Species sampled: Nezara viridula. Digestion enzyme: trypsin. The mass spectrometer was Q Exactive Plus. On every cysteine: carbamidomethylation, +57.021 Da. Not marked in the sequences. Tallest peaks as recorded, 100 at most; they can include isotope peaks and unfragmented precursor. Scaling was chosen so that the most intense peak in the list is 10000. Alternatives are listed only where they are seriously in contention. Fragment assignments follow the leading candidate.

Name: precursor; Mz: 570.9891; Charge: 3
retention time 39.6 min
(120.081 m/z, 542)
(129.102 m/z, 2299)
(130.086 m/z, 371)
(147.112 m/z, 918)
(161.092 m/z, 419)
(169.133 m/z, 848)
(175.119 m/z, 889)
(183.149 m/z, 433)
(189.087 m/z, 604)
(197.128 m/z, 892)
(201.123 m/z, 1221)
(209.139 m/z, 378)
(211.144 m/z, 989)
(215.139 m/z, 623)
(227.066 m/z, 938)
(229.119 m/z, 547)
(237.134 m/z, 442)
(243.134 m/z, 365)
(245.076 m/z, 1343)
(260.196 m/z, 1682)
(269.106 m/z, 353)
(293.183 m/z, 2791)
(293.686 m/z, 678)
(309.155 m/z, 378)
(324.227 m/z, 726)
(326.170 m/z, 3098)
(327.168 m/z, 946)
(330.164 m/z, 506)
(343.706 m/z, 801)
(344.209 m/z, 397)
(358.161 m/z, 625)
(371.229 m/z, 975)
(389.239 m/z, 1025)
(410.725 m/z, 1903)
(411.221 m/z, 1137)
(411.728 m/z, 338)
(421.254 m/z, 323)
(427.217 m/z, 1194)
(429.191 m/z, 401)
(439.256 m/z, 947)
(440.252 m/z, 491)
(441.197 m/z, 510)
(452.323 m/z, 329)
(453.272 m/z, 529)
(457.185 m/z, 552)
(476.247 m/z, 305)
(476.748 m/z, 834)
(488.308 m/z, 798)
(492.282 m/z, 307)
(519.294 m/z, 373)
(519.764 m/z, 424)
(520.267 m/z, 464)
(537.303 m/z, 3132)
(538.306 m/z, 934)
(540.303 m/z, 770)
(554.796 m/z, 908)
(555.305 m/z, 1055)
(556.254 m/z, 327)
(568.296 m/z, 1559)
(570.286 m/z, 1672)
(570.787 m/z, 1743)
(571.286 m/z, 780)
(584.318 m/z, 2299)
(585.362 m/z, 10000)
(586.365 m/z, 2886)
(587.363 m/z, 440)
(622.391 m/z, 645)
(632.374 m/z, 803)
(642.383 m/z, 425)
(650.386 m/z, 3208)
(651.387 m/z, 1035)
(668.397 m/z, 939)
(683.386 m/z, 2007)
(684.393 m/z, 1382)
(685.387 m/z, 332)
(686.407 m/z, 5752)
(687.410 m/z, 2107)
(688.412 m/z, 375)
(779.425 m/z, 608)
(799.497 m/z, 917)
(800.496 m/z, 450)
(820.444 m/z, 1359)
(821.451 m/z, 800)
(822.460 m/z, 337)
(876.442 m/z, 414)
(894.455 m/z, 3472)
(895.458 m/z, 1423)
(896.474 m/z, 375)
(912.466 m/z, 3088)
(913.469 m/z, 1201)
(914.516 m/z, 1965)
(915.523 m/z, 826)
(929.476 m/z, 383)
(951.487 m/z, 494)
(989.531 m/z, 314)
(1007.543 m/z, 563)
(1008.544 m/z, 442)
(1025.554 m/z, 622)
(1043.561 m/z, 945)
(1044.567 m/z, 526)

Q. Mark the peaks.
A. 147.112 y1, 260.196 y2, 389.239 y3, 488.308 y4, 585.362 y5, 293.183 y5^2+, 686.407 y6, 343.706 y6^2+, 799.497 y7, 914.516 y8, 1043.561 y9, 668.397 b6, 912.466 b8, 1025.554 b9, 129.102 y1-H2O, 130.086 y1-NH3, 371.229 y3-H2O, 327.168 b3-H2O, 537.303 b5-H2O, 650.386 b6-H2O, 779.425 b7-H2O, 894.455 b8-H2O, 1007.543 b9-H2O, 554.796 b10-H2O^2+, 189.087 a2, 169.133 internal PV-CO, 183.149 internal PL-CO, 197.128 internal PV, 201.123 internal DI-CO, 211.144 internal PL, 215.139 internal IT, 227.066 internal ED-H2O, 229.119 internal DI, 243.134 internal IE, 245.076 internal ED, 324.227 internal PLI, 326.170 internal PVE, 330.164 internal DIT, 358.161 internal IED, 427.217 internal DITP, 439.256 internal PVEI, 452.323 internal KPLI, 453.272 internal PLIE, 568.296 internal PLIED, 293.686 y5^2+ isotope, 344.209 y6^2+ isotope, 538.306 b5-H2O isotope, 586.365 y5 isotope, 587.363 y5 2nd isotope, 651.387 b6-H2O isotope, 687.410 y6 isotope, 688.412 y6 2nd isotope, 800.496 y7 isotope, 895.458 b8-H2O isotope, 913.469 b8 isotope, 915.523 y8 isotope, 1008.544 b9-H2O isotope, 1044.567 y9 isotope

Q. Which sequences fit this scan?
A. ESKPLIEDITPVEIK
Chance of being right: 99%
Next best: none in contention

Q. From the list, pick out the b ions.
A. b6, b8 and b9.

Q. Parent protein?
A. Nop domain-containing protein (NEZAVI_LOCUS2261, A0A9P0GYT1), residues 444 to 458.

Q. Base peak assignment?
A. At m/z 585.362: y5, corresponding to the last 5 residues (PVEIK), charge 1+.

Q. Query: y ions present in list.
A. y1, y2, y3, y4, y5, y6, y7, y8 and y9.